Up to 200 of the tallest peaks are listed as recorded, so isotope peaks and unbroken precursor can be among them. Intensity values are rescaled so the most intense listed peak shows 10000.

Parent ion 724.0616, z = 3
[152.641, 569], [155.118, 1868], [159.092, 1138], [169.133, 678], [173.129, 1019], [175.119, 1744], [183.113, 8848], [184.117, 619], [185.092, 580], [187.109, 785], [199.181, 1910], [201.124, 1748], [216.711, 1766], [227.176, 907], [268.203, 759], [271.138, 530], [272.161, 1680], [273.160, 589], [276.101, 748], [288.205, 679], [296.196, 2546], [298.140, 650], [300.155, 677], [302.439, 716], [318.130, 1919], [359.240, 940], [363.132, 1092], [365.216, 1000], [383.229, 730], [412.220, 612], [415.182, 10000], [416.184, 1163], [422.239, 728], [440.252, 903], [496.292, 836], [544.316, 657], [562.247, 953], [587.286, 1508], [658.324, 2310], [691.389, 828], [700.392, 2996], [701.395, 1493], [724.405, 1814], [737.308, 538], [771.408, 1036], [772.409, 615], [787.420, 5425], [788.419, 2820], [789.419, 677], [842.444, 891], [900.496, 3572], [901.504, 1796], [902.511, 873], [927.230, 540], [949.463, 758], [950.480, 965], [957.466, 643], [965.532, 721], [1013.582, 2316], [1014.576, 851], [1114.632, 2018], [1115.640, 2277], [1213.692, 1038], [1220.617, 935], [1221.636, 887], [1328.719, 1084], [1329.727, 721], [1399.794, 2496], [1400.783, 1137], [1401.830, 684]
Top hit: [Delta:H(2)C(2)]-VGLSGM[Oxidation]AIADVTLLSGFHALR
Assignment confidence: good
PTMs: an acetaldehyde adduct on the N-terminus and oxidation on M6
Precursor mass error: +0.6 ppm
Share of listed intensity explained: 67%
Backbone bonds with an ion: 18 of 20
Precursor neutral mass: 2169.163 Da
Residues the ladder does not order: V1-G2, G16-F17
Fragment matches:
mz,ion
175.119,y1 +R
288.205,y2 +L
359.240,y3 +A
496.292,y4 +H
700.392,y6 +GF
787.420,y7 +S
900.496,y8 +L
1013.582,y9 +L
1114.632,y10 +T
1213.692,y11 +V
1328.719,y12 +D
1399.794,y13 +A
183.113,b2 +[Delta:H(2)C(2)]-VG
296.196,b3 +L
383.229,b4 +S
440.252,b5 +G
587.286,b6 +M[Oxidation]
658.324,b7 +A
771.408,b8 +I
842.444,b9 +A
957.466,b10 +D
691.389,y13-H2O^2+
365.216,b4-H2O
422.239,b5-H2O
155.118,a2
268.203,a3
173.129,internal-LS-CO
199.181,internal-LL-CO
201.124,internal-LS
227.176,internal-LL
276.101,internal-GM[Oxidation]A
300.155,internal-IAD
363.132,internal-SGM[Oxidation]A
184.117,b2 13C
701.395,y6 13C
772.409,b8 13C
788.419,y7 13C
789.419,y7 13C2
901.504,y8 13C
902.511,y8 13C2
1115.640,y10 13C
1329.727,y12 13C

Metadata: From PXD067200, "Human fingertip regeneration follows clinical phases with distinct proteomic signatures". The sample was taken from Homo sapiens. The sample: material: wound fluid; clinical group: fingertip amputation wound; treatment: silicone finger cap. The proteins were cleaved with trypsin. Run on Q Exactive HF.